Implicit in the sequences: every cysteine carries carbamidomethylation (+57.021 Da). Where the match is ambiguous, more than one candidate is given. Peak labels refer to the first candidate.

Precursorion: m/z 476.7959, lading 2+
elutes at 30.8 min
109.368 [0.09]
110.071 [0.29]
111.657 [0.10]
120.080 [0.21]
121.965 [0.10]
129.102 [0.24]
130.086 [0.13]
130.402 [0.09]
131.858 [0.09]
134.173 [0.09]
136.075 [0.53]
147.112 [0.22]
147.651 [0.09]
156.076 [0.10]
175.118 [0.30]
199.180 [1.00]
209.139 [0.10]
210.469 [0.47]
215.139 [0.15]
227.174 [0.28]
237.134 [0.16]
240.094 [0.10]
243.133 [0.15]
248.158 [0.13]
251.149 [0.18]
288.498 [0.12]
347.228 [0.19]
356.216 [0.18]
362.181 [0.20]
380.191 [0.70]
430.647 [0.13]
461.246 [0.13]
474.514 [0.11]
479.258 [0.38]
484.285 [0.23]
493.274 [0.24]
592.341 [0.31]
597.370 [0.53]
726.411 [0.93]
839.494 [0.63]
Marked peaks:
147.112 → y1
248.158 → y2
347.228 → y3
484.285 → y4
597.370 → y5
726.411 → y6
839.494 → y7
227.174 → b2
356.216 → b3
129.102 → y1-H2O
130.086 → y1-NH3
199.180 → a2
209.139 → int HV-CO
215.139 → int LE-CO
237.134 → int HV
243.133 → int LE
251.149 → int IH
362.181 → int EIH-H2O
380.191 → int EIH
479.258 → int EIHV
493.274 → int LEIH
110.071 → H immonium
Best hit: ILEIHVTK
Est. probability: 0.99
Monoisotopic mass: 951.5753 Da
Mass error: +2.0 ppm
Explained intensity: 69%
Neutral mass: 951.577 Da

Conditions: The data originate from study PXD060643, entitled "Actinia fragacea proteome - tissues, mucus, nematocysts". The sample comes from Actinia fragacea. Protease used: trypsin. Data acquired on Q Exactive HF.